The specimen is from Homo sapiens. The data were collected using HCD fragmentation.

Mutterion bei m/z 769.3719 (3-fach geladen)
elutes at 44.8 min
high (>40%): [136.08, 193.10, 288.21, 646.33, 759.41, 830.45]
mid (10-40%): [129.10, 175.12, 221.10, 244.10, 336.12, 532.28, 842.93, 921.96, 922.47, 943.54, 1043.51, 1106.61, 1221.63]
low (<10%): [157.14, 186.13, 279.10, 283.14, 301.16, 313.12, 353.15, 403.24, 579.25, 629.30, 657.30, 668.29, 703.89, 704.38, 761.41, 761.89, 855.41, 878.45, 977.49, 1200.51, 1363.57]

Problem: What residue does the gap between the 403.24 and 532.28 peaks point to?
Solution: For a gap of 129.04, the match is glutamate (E), with residue mass 129.04.

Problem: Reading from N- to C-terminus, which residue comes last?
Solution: Arginine, written R.

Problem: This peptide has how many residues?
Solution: It has 20 residues.

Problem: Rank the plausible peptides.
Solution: GHDQLAYDGKDYIALNEDLR
Estimated confidence: 99%

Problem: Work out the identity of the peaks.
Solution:
175.12: y_1
288.21: y_2
403.24: y_3
532.28: y_4
646.33: y_5
759.41: y_6
830.45: y_7
943.54: y_8
1106.61: y_9
1221.63: y_10
703.89: y_12++
842.93: y_14++
878.45: y_15++
629.30: y_5-NH3
186.13: internal GK
244.10: internal DQ
279.10: internal YD
301.16: internal DGK
336.12: internal YDG
136.08: Y immonium
704.38: y_12++ 13C

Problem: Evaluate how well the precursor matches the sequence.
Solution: Against the calculated m/z of 769.3731, the error is -1.6 ppm.

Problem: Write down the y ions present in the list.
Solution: y1, y2, y3, y4, y5, y6, y7, y8, y9, y10, y12, y14 and y15.

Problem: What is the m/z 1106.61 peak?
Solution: Identity of m/z 1106.61: y_9 - the last 9 residues (YIALNEDLR), charge 1+.